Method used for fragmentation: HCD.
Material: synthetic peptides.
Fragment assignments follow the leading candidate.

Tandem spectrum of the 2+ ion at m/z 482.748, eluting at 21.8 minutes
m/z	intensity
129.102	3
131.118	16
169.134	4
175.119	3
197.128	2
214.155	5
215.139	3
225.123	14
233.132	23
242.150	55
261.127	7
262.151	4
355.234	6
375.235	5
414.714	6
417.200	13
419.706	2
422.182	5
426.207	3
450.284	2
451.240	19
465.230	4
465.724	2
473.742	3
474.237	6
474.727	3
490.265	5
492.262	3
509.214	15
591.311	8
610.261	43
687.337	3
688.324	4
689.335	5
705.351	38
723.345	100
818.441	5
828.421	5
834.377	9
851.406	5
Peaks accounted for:
175.119  y1
422.182  y3
509.214  y4
610.261  y5
723.345  y6
851.406  y7
426.207  y7++
242.150  b2
355.234  b3
834.377  y7-NH3
417.200  y7-H2O++
225.123  b2-NH3
214.155  a2
473.742  p-H2O++
474.237  p-NH3++
197.128  internal LT-H2O
215.139  internal LT
Match: LQLTSSC[Carbamidomethyl]R
Certainty: very high
Mods: carbamidomethylation on C7; Intensity explained: 62%; Cleavages seen: 6 of 7; Neutral mass: 963.481 Da; Residues the ladder does not order: S6-C7